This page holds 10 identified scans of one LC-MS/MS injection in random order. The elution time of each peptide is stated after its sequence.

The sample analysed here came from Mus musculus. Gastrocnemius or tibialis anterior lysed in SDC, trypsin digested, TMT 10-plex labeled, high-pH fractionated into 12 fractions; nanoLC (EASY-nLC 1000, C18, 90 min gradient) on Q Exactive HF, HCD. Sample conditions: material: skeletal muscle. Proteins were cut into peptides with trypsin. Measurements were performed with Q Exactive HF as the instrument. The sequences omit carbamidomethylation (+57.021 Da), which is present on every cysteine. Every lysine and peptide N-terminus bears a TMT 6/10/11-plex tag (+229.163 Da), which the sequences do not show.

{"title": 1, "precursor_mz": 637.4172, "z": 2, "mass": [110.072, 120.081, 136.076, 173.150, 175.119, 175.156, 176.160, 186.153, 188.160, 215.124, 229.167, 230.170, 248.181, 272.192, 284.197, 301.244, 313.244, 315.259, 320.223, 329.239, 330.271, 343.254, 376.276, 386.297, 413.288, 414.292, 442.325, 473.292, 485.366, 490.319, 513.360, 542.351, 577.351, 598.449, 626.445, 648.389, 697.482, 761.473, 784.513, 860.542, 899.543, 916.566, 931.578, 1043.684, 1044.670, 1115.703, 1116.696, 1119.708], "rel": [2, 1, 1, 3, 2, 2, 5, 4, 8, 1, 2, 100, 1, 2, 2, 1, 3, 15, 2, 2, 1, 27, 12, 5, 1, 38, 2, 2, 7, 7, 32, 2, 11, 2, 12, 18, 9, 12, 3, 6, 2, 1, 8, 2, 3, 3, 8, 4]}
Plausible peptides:
1. LAVIASNK | 99%
What each peak is:
intact tag: 230.170
AVI internal: 284.197
a1: 315.259
b1: 343.254
y1: 376.276
a2: 386.297
b2: 414.292
y2-NH3: 473.292
a3: 485.366
y2: 490.319
b3: 513.360
y3: 577.351
a4: 598.449
b4: 626.445
y4: 648.389
b5: 697.482
y5: 761.473
b6: 784.513
y6: 860.542
y7: 931.578
RT (min): 49.3

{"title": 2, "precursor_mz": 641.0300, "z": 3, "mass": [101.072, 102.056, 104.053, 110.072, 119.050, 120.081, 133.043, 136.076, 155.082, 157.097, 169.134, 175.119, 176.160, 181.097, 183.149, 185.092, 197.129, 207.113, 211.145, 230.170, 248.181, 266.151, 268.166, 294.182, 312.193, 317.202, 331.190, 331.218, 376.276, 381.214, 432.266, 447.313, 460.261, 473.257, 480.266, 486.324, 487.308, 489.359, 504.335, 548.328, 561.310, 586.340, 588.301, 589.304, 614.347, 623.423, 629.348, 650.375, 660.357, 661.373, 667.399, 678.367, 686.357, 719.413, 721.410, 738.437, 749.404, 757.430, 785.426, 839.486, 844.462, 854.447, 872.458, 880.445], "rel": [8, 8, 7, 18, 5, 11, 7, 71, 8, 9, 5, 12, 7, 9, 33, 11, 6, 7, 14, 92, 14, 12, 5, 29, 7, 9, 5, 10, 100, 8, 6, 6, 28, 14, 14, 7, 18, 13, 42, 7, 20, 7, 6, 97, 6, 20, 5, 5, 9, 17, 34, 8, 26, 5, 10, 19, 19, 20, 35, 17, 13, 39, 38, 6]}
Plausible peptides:
1. TEEPVSPLTAYQK | 99%
What each peak is:
Imm-Q: 101.072
Imm-E: 102.056
Imm-Y: 136.076
SP-CO internal: 157.097
PV-CO internal: 169.134
PL-CO internal: 183.149
SP internal: 185.092
PV internal: 197.129
PL internal: 211.145
intact tag: 230.170
PLT-H2O internal: 294.182
PLT internal: 312.193
b1: 331.218
y1: 376.276
PVSP internal: 381.214
a2: 432.266
b2: 460.261
y2-H2O: 486.324
y2-NH3: 487.308
y2: 504.335
a3: 561.310
b3: 589.304
y3-NH3: 650.375
y3: 667.399
b4: 686.357
y4-NH3: 721.410
y4: 738.437
a5: 757.430
b5: 785.426
y5: 839.486
a6: 844.462
b6-H2O: 854.447
b6: 872.458
RT (min): 54.6

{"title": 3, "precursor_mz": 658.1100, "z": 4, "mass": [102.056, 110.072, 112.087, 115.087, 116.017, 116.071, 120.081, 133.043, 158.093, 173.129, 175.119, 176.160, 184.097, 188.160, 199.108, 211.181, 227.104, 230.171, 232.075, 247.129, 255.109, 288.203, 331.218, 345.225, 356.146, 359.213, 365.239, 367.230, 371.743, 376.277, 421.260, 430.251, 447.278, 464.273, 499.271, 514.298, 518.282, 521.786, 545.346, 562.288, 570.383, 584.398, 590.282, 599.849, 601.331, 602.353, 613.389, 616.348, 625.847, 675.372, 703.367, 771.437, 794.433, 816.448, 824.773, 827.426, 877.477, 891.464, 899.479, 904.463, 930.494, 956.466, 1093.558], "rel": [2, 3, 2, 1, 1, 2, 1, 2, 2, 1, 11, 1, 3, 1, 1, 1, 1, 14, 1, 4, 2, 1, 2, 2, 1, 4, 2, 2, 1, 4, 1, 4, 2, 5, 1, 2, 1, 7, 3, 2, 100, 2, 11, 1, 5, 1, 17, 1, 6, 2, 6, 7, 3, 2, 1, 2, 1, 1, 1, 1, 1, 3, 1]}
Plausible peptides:
1. EACIINANKDDRPEGLSLR | 99%
What each peak is:
Imm-E: 102.056
Imm-R-NH3: 112.087
Imm-C(cam): 133.043
y1-NH3: 158.093
y1: 175.119
intact tag: 230.171
y2: 288.203
a1: 331.218
b1: 359.213
b2: 430.251
y8^2: 464.273
y9^2: 521.786
y5: 545.346
a3: 562.288
b3: 590.282
a4: 675.372
b4: 703.367
y7: 771.437
b10^2: 794.433
b5: 816.448
b6: 930.494
RT (min): 47.7

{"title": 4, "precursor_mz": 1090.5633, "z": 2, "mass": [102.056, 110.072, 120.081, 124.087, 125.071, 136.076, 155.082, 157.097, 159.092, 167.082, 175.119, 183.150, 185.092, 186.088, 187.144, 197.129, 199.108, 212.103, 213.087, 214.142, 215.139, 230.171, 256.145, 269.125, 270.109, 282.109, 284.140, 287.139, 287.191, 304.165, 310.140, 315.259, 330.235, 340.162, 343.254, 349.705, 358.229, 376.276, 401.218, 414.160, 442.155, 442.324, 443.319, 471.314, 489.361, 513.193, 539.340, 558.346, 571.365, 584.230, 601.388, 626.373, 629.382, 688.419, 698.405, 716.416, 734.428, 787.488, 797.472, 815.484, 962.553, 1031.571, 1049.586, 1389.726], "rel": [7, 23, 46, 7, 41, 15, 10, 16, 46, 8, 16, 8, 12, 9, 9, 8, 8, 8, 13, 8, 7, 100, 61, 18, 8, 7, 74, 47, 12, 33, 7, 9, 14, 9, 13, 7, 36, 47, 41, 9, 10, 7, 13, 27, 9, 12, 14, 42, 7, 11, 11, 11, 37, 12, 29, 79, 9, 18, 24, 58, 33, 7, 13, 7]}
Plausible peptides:
1. GALSASVFSEGQTLDSPWV | 99%
What each peak is:
Imm-E: 102.056
Imm-F: 120.081
SP-CO internal: 157.097
Imm-W: 159.092
SP-H2O internal: 167.082
SP internal: 185.092
GQ internal: 186.088
TL-CO internal: 187.144
TL-H2O internal: 197.129
TL internal: 215.139
intact tag: 230.171
PW-CO internal: 256.145
PW internal: 284.140
b1: 287.191
y2: 304.165
a2: 330.235
b2: 358.229
y3: 401.218
a3: 443.319
b3: 471.314
b4: 558.346
a5: 601.388
b5: 629.382
a6: 688.419
b6-H2O: 698.405
b6: 716.416
a7: 787.488
b7-H2O: 797.472
b7: 815.484
b8: 962.553
b9-H2O: 1031.571
b9: 1049.586
RT (min): 90.0

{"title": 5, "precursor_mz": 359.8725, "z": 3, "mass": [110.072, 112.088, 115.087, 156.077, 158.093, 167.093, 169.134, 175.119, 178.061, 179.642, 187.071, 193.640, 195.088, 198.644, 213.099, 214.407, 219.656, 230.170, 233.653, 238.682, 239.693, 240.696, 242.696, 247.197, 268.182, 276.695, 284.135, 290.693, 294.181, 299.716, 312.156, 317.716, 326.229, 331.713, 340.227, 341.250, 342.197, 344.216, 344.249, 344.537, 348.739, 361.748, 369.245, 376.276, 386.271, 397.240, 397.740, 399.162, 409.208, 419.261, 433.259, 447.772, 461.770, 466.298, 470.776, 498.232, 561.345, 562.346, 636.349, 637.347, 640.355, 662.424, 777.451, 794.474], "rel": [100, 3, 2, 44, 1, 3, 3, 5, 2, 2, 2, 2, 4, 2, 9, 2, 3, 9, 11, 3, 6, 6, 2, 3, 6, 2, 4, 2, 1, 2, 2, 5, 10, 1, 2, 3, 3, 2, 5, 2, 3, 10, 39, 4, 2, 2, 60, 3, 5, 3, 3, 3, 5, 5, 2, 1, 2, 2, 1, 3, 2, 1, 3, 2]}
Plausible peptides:
1. RPPVDAGH | 99%
What each peak is:
Imm-H: 110.072
Imm-R-NH3: 112.088
y1: 156.077
DA internal: 187.071
b1^2: 193.640
y2-H2O: 195.088
y2: 213.099
intact tag: 230.170
b2-NH3^2: 233.653
y3: 284.135
b3^2: 290.693
PPV internal: 294.181
PVD internal: 312.156
b4-NH3^2: 331.713
b4^2: 340.227
b1: 386.271
b5^2: 397.740
y4: 399.162
PPVD internal: 409.208
b6^2: 433.259
b7^2: 461.770
b2-NH3: 466.298
y5: 498.232
b4-NH3: 662.424
b5-NH3: 777.451
b5: 794.474
RT (min): 21.1

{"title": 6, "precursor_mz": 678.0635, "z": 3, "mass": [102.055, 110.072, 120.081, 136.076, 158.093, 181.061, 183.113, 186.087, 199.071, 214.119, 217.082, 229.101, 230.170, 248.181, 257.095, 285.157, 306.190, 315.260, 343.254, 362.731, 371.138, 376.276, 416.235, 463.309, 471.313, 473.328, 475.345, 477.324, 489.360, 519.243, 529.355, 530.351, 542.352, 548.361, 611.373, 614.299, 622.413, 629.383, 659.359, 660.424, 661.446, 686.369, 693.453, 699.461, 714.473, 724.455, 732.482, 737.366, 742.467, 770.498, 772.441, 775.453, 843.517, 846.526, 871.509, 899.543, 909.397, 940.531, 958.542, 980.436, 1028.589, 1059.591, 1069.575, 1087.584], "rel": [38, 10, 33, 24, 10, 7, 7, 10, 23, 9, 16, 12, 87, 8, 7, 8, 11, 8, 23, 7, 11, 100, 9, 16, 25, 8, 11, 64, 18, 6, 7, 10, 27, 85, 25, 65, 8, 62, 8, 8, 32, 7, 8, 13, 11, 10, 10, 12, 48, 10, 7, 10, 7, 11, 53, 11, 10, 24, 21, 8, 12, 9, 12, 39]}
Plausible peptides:
1. LQASLESEVNALATK | 99%
What each peak is:
Imm-E: 102.055
NA-CO internal: 158.093
NA internal: 186.087
ES-H2O internal: 199.071
VN internal: 214.119
ES internal: 217.082
intact tag: 230.170
VNA internal: 285.157
a1: 315.260
b1: 343.254
y1: 376.276
b2: 471.313
y2: 477.324
y3-H2O: 530.351
b3: 542.352
y3: 548.361
b4-H2O: 611.373
b4: 629.383
y4: 661.446
y5-H2O: 714.473
b5-H2O: 724.455
y5: 732.482
b5: 742.467
a6: 843.517
y6: 846.526
b6: 871.509
b7-H2O: 940.531
b7: 958.542
a8: 1059.591
b8-H2O: 1069.575
b8: 1087.584
RT (min): 81.6

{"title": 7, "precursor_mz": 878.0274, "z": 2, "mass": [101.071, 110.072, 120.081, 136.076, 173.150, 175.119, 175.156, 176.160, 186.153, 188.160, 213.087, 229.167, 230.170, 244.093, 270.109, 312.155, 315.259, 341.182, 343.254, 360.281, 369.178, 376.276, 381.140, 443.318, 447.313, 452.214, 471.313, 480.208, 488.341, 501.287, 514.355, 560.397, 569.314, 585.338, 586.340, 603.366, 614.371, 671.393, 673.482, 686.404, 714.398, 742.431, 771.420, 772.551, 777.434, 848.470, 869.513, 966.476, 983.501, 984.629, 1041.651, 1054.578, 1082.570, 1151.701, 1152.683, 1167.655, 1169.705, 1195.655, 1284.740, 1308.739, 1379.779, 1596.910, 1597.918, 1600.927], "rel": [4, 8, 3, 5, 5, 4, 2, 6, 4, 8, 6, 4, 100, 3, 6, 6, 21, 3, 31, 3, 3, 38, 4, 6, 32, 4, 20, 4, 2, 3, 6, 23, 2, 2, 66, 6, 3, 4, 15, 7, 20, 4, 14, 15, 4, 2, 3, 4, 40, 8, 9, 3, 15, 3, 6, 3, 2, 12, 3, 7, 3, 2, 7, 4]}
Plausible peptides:
1. LQDQGPDVLLAK | 99%
What each peak is:
Imm-Q: 101.071
PD internal: 213.087
intact tag: 230.170
QD internal: 244.093
GPD internal: 270.109
PDV internal: 312.155
a1: 315.259
b1: 343.254
GPDV internal: 369.178
y1: 376.276
a2: 443.318
y2: 447.313
b2: 471.313
y3: 560.397
b3-NH3: 569.314
b3: 586.340
y4: 673.482
a4: 686.404
b4: 714.398
b5: 771.420
y5: 772.551
parent-NH3^2: 869.513
b7-NH3: 966.476
b7: 983.501
y7: 984.629
y8: 1041.651
a8: 1054.578
b8: 1082.570
y9-H2O: 1151.701
y9-NH3: 1152.683
a9: 1167.655
y9: 1169.705
b9: 1195.655
y10: 1284.740
b10: 1308.739
b11: 1379.779
RT (min): 66.8

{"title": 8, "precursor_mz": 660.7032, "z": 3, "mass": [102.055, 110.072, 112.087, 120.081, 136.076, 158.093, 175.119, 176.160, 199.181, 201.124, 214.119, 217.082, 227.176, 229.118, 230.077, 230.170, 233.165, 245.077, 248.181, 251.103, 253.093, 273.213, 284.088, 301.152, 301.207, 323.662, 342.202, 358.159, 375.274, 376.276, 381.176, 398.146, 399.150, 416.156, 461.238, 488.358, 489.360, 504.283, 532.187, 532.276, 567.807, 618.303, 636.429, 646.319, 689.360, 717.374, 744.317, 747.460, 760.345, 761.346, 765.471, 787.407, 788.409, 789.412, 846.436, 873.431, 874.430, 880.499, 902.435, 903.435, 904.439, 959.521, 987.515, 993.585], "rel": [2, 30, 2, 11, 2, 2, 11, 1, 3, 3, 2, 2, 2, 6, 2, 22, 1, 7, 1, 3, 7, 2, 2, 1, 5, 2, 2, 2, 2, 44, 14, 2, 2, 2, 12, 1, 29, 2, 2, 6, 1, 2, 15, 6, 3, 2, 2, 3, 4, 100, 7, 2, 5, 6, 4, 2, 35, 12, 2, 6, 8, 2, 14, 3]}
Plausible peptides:
1. ACANDLLIDEFLK | 99%
What each peak is:
Imm-E: 102.055
Imm-F: 120.081
LL-CO internal: 199.181
DL-CO internal: 201.124
DE-CO internal: 217.082
LL internal: 227.176
DL internal: 229.118
ND internal: 230.077
intact tag: 230.170
DE internal: 245.077
a1: 273.213
b1: 301.207
DLL internal: 342.202
IDE internal: 358.159
y1: 376.276
b2: 461.238
y2: 489.360
a3: 504.283
b3: 532.276
y3: 636.429
b4: 646.319
b5-NH3: 744.317
y4-H2O: 747.460
b5: 761.346
y4: 765.471
a6: 846.436
b6: 874.430
y5: 880.499
a7: 959.521
b7: 987.515
y6: 993.585
RT (min): 90.4

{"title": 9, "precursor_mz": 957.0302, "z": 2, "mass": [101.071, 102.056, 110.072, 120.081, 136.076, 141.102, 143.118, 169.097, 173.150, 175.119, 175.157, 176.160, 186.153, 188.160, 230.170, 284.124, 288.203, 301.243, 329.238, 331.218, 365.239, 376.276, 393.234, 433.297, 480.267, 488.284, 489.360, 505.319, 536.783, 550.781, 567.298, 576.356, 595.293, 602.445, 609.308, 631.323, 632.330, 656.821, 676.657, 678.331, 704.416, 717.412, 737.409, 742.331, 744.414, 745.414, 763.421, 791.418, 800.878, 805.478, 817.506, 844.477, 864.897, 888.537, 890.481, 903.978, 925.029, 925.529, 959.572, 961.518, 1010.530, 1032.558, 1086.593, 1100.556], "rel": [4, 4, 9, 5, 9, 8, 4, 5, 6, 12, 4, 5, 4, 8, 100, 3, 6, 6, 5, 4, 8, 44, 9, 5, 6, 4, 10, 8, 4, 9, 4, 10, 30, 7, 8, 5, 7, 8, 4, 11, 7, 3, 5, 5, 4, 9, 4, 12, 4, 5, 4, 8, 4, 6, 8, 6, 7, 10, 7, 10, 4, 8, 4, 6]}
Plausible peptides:
1. YSDM[+15.9949]IVAAIQAEK | 99%
What each peak is:
Imm-Q: 101.071
Imm-E: 102.056
Imm-Y: 136.076
intact tag: 230.170
a1: 365.239
y1: 376.276
b1: 393.234
b2: 480.267
y2: 505.319
a3: 567.298
y3: 576.356
b3: 595.293
b4-CH4SO: 678.331
y4: 704.416
b4: 742.331
b5-CH4SO: 791.418
y5: 817.506
y6: 888.537
b6-CH4SO: 890.481
parent-CH4SO^2: 925.029
parent-CH4SO^2 13C: 925.529
y7: 959.572
b7-CH4SO: 961.518
b8-CH4SO: 1032.558
RT (min): 67.9

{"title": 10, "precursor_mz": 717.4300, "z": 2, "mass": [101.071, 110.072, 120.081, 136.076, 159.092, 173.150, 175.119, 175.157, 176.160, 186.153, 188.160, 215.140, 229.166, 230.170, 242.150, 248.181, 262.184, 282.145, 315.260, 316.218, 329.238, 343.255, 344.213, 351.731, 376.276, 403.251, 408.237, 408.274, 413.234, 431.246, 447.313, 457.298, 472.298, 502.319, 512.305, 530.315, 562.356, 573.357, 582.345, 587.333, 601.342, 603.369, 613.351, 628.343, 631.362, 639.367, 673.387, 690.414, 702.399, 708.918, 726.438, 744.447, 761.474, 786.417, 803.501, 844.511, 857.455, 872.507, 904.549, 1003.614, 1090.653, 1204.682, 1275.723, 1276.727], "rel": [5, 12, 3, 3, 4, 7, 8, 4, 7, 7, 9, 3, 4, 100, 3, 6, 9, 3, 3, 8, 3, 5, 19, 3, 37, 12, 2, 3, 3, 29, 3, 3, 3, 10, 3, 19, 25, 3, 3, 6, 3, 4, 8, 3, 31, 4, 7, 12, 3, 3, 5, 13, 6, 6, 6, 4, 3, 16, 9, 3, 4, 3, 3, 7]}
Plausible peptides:
1. NSVTLQWK | 99%
What each peak is:
Imm-Q: 101.071
Imm-W: 159.092
TL internal: 215.140
intact tag: 230.170
LQ internal: 242.150
a1: 316.218
b1: 344.213
y1: 376.276
a2: 403.251
b2-H2O: 413.234
b2: 431.246
b3-H2O: 512.305
b3: 530.315
y2: 562.356
a4: 603.369
b4-H2O: 613.351
b4: 631.362
y3-NH3: 673.387
y3: 690.414
parent-NH3^2: 708.918
b5-H2O: 726.438
b5: 744.447
y4: 803.501
a6: 844.511
b6: 872.507
y5: 904.549
y6: 1003.614
y7: 1090.653
RT (min): 50.6